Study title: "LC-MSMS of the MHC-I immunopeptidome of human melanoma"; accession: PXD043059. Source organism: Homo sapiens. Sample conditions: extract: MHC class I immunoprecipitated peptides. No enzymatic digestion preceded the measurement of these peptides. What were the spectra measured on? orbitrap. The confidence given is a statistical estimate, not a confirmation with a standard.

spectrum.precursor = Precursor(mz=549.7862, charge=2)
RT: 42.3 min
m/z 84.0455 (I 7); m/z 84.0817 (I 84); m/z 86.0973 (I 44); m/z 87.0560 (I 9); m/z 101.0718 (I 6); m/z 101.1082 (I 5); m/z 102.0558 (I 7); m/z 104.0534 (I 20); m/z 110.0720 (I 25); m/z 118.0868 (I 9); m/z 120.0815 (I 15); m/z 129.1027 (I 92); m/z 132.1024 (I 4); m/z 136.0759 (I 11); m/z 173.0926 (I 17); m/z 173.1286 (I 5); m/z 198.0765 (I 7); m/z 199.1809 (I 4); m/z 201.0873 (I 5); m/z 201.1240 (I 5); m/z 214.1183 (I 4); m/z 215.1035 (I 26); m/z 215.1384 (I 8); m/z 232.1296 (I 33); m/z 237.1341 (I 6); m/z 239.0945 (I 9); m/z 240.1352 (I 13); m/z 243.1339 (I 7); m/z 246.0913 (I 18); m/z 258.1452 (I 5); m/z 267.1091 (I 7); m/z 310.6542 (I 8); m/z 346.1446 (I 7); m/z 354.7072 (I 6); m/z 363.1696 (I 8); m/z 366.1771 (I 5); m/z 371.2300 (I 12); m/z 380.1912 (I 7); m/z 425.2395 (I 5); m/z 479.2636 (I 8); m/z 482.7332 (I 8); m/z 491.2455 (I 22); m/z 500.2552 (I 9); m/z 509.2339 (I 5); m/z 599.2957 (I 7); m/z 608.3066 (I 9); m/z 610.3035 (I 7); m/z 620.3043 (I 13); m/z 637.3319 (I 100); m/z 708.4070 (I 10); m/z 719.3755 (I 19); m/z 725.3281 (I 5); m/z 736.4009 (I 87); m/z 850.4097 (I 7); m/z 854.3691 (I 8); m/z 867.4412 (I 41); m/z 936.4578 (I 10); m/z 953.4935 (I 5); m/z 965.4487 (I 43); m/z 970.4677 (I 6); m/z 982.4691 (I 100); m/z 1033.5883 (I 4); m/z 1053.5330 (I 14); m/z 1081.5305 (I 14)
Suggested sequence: KEIEHVMNV (prob. 99%)
Mods: none | Calculated monoisotopic mass: 1097.5539 Da | Explained intensity: 63% | Backbone bonds with an ion: 8 of 8 | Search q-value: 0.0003 | Species: Homo sapiens | Stretches of unproven order: none
Assigned peaks: 118.0868 = y1+, 232.1296 = y2+, 363.1696 = y3+, 599.2957 = y5+, 970.4677 = y8+, 258.1452 = b2+, 371.2300 = b3+, 637.3319 = b5+, 736.4009 = b6+, 867.4412 = b7+, 491.2455 = b8++, 214.1183 = y2-H2O+, 215.1035 = y2-NH3+, 346.1446 = y3-NH3+, 240.1352 = b2-H2O+, 620.3043 = b5-NH3+, 310.6542 = b5-NH3++, 719.3755 = b6-NH3+, 850.4097 = b7-NH3+, 482.7332 = b8-NH3++, 101.1082 = a1+, 708.4070 = a6+, 215.1384 = internal-EI-CO, 237.1341 = internal-HV, 243.1339 = internal-EI, 246.0913 = internal-MN, 267.1091 = internal-EH, 366.1771 = internal-EHV, 380.1912 = internal-IEH, 479.2636 = internal-IEHV, 509.2339 = internal-EIEH, 84.0455 = Imm-E-H2O, 84.0817 = Imm-K-NH3, 86.0973 = Imm-L/I, 87.0560 = Imm-N, 102.0558 = Imm-E, 104.0534 = Imm-M, 110.0720 = Imm-H